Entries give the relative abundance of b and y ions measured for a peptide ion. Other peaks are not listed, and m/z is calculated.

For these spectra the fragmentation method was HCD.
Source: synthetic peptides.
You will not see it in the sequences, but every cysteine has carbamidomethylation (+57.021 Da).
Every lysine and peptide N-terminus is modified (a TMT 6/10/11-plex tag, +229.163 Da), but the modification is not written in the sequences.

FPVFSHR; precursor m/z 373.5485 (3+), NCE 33
1. 156.5926=2 y2++
2. 175.1190=21 y1
3. 200.1086=2 y3++
4. 273.6428=1 y4++
5. 312.1779=7 y2
6. 377.2386=100 b1
7. 399.2099=26 y3
8. 474.2914=7 b2
9. 546.2783=27 y4
10. 573.3598=14 b3
11. 645.3467=1 y5

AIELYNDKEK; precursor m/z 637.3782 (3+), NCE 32
1. 301.2073=27 b1
2. 376.2757=27 y1
3. 414.2914=20 b2
4. 431.7917=100 y3++
5. 489.3052=13 y4++
6. 505.3183=12 y2
7. 543.3340=27 b3
8. 546.3267=7 y5++
9. 627.8583=16 y6++
10. 656.4180=20 b4
11. 684.4004=26 y7++
12. 703.4082=6 b8++
13. 748.9217=18 y8++
14. 767.9295=12 b9++
15. 805.4637=24 y9++
16. 819.4814=12 b5
17. 933.5243=5 b6
18. 1048.5513=38 b7
19. 1091.6461=7 y5
20. 1254.7095=5 y6

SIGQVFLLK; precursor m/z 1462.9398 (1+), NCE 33
1. 317.2022=13 b1
2. 376.2757=61 y1
3. 430.2863=18 b2
4. 487.3078=11 b3
5. 489.3598=38 y2
6. 602.4438=35 y3
7. 615.3663=57 b4
8. 714.4348=74 b5
9. 749.5123=56 y4
10. 848.5807=20 y5
11. 861.5032=97 b6
12. 974.5872=100 b7
13. 976.6393=7 y6
14. 1033.6608=27 y7
15. 1087.6713=65 b8
16. 1146.7448=15 y8

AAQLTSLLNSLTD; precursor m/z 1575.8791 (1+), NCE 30
1. 301.2073=19 b1
2. 372.2444=28 b2
3. 500.3030=74 b3
4. 613.3871=67 b4
5. 714.4348=75 b5
6. 801.4668=90 b6
7. 914.5508=100 b7
8. 1027.6349=97 b8
9. 1141.6779=57 b9
10. 1228.7098=46 b10
11. 1341.7939=21 b11
12. 1442.8416=16 b12